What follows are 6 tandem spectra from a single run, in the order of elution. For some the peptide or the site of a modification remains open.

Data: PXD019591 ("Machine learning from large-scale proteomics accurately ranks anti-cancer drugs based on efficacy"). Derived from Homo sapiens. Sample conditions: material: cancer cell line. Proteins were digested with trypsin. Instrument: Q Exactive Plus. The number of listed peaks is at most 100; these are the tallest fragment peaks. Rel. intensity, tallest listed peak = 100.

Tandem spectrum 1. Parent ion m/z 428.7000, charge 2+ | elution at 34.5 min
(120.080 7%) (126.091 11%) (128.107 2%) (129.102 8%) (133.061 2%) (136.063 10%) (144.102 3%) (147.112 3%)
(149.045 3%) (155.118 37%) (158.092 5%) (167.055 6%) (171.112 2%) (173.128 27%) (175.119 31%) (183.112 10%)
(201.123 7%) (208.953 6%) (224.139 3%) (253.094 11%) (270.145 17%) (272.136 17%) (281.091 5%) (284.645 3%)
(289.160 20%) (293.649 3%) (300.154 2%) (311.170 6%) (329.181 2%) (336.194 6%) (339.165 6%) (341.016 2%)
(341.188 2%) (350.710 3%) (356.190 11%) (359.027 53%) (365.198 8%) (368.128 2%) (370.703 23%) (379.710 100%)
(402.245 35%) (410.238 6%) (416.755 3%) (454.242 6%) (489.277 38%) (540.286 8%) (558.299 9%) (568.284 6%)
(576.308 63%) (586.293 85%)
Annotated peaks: 175.119 (y(1) +R), 289.160 (y(2) +N), 402.245 (y(3) +L), 489.277 (y(4) +S), 576.308 (y(5) +S), 281.091 (b(2) +S(+79.97)L), 158.092 (y(1)-NH3), 272.136 (y(2)-NH3), 558.299 (y(5)-H2O), 336.194 (y(6)-H2O^2), 183.112 (b(2)-H3PO4), 270.145 (b(3)-H3PO4), 253.094 (a(2)), 379.710 (prec-H3PO4^2), 173.128 (int LS-CO), 201.123 (int LS)
Peptide matches:
1. S(+79.97)LSSLNR 99%
Modifications: phosphorylation on S1; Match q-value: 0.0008; Order not fixed by the main ion series: S1-L2

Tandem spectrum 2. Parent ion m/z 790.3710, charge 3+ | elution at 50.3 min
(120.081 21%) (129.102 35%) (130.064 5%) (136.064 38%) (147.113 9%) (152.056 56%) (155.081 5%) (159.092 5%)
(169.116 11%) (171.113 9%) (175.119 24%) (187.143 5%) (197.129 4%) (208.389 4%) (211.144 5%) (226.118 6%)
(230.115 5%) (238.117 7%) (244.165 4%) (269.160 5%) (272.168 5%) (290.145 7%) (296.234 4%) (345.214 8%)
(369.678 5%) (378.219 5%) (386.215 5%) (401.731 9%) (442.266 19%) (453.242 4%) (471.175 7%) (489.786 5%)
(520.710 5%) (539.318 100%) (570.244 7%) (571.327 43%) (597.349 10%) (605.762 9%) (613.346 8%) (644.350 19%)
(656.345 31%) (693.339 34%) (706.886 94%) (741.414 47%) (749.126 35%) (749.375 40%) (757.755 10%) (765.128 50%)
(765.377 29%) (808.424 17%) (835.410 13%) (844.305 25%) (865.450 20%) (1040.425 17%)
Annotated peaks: 147.113 (y(1) +K), 345.214 (y(3) +PT), 442.266 (y(4) +P), 539.318 (y(5) +P), 844.305 (b(7)), 1040.425 (b(9) +PV), 129.102 (y(1)-H2O), 656.345 (y(13)-H2O^2), 471.175 (int DEPE)
Peptide matches:
1. M(+15.99)PDEPEEPVVAVSS(+79.97)PAVPPPTK 55%
2. M(+15.99)PDEPEEPVVAVS(+79.97)SPAVPPPTK 35%

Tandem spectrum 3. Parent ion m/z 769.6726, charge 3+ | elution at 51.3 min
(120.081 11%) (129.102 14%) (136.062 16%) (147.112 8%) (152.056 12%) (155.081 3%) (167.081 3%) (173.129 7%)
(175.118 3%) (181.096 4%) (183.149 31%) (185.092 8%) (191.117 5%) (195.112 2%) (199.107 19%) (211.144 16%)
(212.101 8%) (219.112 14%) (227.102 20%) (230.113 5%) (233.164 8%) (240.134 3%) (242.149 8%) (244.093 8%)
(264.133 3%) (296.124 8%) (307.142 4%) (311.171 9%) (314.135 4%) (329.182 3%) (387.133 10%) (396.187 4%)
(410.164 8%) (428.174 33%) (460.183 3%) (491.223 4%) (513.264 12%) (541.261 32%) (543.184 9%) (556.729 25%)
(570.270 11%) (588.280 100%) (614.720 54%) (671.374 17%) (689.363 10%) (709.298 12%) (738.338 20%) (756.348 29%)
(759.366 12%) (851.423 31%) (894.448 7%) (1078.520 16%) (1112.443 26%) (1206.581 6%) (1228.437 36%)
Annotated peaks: 147.112 (y(1) +K), 307.142 (y(2) +C(+57.02)), 491.223 (y(4) +PS), 588.280 (y(5) +P), 1228.437 (y(10)), 614.720 (y(10)^2), 230.113 (b(2) +QT), 329.182 (b(3) +V), 513.264 (b(5) +PS), 756.348 (b(7) +EN), 129.102 (y(1)-H2O), 570.270 (y(5)-H2O), 212.101 (b(2)-H2O), 311.171 (b(3)-H2O), 738.338 (b(7)-H2O), 851.423 (b(8)-H2O), 167.081 (int PS-H2O), 183.149 (int IP-CO), 185.092 (int PS), 195.112 (int PP), 199.107 (int PE-CO), 211.144 (int IP), 227.102 (int PE), 244.093 (int EN), 296.124 (int PSE-H2O), 314.135 (int PSE), 387.133 (int PEC(+57.02)), 428.174 (int PSEN), 541.261 (int PSENI)
Peptide matches:
1. QTVPSENIPLPEC(+57.02)SS(+79.97)PPSC(+57.02)K 70%
2. QTVPSENIPLPEC(+57.02)S(+79.97)SPPSC(+57.02)K 20%

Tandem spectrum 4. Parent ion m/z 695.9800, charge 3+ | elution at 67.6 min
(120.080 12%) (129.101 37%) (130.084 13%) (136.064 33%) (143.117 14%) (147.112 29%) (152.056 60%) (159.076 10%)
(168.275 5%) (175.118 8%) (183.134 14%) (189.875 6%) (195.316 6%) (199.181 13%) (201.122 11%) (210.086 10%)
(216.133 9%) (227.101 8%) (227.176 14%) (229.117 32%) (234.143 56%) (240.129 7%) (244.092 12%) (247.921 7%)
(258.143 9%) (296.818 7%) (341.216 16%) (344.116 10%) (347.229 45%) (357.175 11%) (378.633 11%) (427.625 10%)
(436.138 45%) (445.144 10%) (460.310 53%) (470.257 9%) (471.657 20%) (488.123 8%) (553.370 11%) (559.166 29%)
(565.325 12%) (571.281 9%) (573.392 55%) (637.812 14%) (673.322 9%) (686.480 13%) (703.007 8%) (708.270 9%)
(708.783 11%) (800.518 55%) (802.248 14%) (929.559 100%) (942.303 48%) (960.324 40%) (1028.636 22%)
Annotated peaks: 147.112 (y(1) +K), 234.143 (y(2) +S), 347.229 (y(3) +L), 460.310 (y(4) +L), 573.392 (y(5) +L), 686.480 (y(6) +L), 800.518 (y(7) +N), 929.559 (y(8) +E), 1028.636 (y(9) +V), 129.101 (y(1)-H2O), 130.084 (y(1)-NH3), 216.133 (y(2)-H2O), 488.123 (b(4)-H3PO4), 559.166 (b(5)-H3PO4), 344.116 (b(6)-H3PO4^2), 802.248 (b(7)-H3PO4), 445.144 (b(8)-H3PO4^2), 960.324 (b(9)-H3PO4), 708.270 (b(13)-H3PO4^2), 159.076 (int SA), 199.181 (int LL-CO), 201.122 (int LS), 227.176 (int LL), 229.117 (int VE), 244.092 (int QD), 258.143 (int SAV), 341.216 (int NLL), 357.175 (int ENL), 470.257 (int ENLL)
Peptide matches:
1. S(+79.97)NHS(+79.97)AQDSAVENLLLLSK 98%
Modifications: phosphorylation on S1 and phosphorylation on S4; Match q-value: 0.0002; Order not fixed by the main ion series: S1-A9

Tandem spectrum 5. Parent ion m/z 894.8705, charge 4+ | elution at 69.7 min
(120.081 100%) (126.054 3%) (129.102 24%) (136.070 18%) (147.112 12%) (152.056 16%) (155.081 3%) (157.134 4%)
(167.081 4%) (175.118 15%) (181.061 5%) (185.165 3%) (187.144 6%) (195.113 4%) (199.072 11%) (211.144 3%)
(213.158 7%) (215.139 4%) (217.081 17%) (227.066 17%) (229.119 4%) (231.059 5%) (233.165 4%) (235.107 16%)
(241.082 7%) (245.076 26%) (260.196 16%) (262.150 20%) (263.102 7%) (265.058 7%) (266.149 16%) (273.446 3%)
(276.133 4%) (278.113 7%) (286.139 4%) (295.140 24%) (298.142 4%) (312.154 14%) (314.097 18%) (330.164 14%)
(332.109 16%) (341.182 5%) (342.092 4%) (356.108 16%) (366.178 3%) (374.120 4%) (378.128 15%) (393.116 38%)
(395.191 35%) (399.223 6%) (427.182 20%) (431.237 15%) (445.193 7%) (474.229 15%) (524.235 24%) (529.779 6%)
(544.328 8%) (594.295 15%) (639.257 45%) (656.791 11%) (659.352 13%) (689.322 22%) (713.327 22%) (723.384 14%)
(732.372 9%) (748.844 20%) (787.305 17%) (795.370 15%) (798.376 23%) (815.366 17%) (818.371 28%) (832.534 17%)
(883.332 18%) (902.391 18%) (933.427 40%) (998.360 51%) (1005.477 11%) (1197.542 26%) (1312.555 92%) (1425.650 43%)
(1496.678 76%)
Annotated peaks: 147.112 (y(1) +K), 431.237 (y(3) +HF), 544.328 (y(4) +L), 659.352 (y(5) +D), 933.427 (y(7) +NC(+57.02)), 1197.542 (y(9) +TY), 1312.555 (y(10) +D), 656.791 (y(10)^2), 1425.650 (y(11) +I), 713.327 (y(11)^2), 1496.678 (y(12) +A), 748.844 (y(12)^2), 798.376 (y(13)^2 +V), 265.058 (b(2) +S(+79.97)P), 393.116 (b(3) +Q), 787.305 (b(7)), 129.102 (y(1)-H2O), 167.081 (b(2)-H3PO4), 295.140 (b(3)-H3PO4), 689.322 (b(7)-H3PO4), 818.371 (b(8)-H3PO4), 185.165 (int LV-CO), 187.144 (int TL-CO), 195.113 (int PP), 199.072 (int DT-H2O), 213.158 (int LV), 215.139 (int TL), 217.081 (int DT), 227.066 (int ED-H2O), 229.119 (int ID), 231.059 (int DD), 235.107 (int DF-CO), 245.076 (int ED), 263.102 (int DF), 266.149 (int PPA), 278.113 (int YN), 298.142 (int PAE), 312.154 (int DTL-H2O), 314.097 (int DDT-H2O), 330.164 (int DTL), 332.109 (int DDT), 356.108 (int EED-H2O), 366.178 (int DLH), 374.120 (int EED), 378.128 (int DDF), 395.191 (int PPAE), 399.223 (int VAID), 427.182 (int PAEE), 445.193 (int DDTL), 524.235 (int PPAEE), 639.257 (int PPAEED), 120.081 (imm. F)
Peptide matches:
1. S(+79.97)PQPPAEEDEDDFDDTLVAIDTYNC(+57.02)DLHFK 90%
Modifications: phosphorylation on S1 and carbamidomethylation on C25; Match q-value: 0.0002; Order not fixed by the main ion series: S1-P2, P4-E7, E8-L17, T22-Y23, N24-C25, H28-F29

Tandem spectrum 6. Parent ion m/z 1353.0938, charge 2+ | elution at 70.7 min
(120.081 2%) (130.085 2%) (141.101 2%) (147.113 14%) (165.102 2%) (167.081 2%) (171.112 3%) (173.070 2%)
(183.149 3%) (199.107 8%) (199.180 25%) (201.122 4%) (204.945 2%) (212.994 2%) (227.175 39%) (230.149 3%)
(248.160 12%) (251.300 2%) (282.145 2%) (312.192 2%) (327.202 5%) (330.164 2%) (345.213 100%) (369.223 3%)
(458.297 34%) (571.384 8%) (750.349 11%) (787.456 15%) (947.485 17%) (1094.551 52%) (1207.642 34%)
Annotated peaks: 147.113 (y(1) +K), 248.160 (y(2) +T), 345.213 (y(3) +P), 458.297 (y(4) +L), 571.384 (y(5) +I), 787.456 (y(7) +SE), 947.485 (y(8) +C(+57.02)), 1094.551 (y(9) +F), 1207.642 (y(10) +I), 227.175 (b(2) +II), 130.085 (y(1)-NH3), 230.149 (y(2)-H2O), 327.202 (y(3)-H2O), 199.180 (a(2)), 171.112 (int PT-CO), 199.107 (int PT), 201.122 (int VT), 312.192 (int LPT), 330.164 (int SEI), 120.081 (imm. F)
Peptide matches:
1. IIVTDS(+79.97)DDDDDDVIFC(+57.02)SEILPTK 55%
2. IIVT(+79.97)DSDDDDDDVIFC(+57.02)SEILPTK 30%